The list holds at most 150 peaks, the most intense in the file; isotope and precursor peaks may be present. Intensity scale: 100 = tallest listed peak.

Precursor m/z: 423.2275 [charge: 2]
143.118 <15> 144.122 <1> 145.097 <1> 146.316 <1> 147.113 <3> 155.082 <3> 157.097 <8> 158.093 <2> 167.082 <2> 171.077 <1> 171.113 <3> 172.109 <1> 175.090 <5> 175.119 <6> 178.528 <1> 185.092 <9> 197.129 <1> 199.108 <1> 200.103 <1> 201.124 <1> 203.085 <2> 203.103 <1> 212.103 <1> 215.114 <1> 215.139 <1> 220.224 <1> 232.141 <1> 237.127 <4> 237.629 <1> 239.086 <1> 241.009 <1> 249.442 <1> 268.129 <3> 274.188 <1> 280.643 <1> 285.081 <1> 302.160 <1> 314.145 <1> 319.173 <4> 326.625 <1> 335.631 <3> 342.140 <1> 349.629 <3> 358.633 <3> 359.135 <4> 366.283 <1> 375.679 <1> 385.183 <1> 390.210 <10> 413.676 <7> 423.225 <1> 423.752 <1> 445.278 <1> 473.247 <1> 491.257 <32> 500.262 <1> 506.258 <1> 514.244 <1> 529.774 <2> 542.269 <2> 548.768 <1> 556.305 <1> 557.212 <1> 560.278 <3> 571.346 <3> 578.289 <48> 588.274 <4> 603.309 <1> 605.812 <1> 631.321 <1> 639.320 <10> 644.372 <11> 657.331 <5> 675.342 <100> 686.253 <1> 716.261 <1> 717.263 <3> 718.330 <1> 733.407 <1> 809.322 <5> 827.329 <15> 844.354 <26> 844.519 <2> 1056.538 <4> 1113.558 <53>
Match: GLPSTASGR 99%
Formula: C34H60N12O13
Calculated mass: 844.4403 Da
Precursor mass error: +0.2 ppm
Matched intensity: 56%
Bond coverage: 7 of 8
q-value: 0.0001
Taxon: Mus musculus
Neutral mass: 844.440 Da
Residues whose order the peaks leave open: G1-L2
Peak labels: 143.118 a2 | 144.122 a2 iso1 | 157.097 internal-PS-CO | 158.093 y1-NH3 | 167.082 internal-PS-H2O | 171.113 b2 | 175.119 y1 | 185.092 internal-PS | 215.114 y2-NH3 | 232.141 y2 | 237.127 y5-H2O++ | 237.629 y5-H2O++ iso1 | 280.643 y6-H2O++ | 319.173 y3 | 390.210 y4 | 423.225 prec++ | 473.247 y5-H2O | 491.257 y5 | 560.278 y6-H2O | 578.289 y6 | 657.331 y7-H2O | 675.342 y7

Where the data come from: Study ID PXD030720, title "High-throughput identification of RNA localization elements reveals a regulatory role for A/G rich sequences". This sample is of Mus musculus origin. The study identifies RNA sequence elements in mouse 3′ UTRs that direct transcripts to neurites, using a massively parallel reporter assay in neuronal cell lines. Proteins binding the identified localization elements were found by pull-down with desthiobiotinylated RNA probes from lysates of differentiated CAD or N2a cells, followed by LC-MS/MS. Sample details: material: RNA pull-down eluate from differentiated neuronal cell lysate; extract: desthiobiotinylated RNA affinity purification. The sample was digested using trypsin. The instrument in this experiment was Q Exactive HF. The software merged each recognised isotope cluster into one peak at charge 1.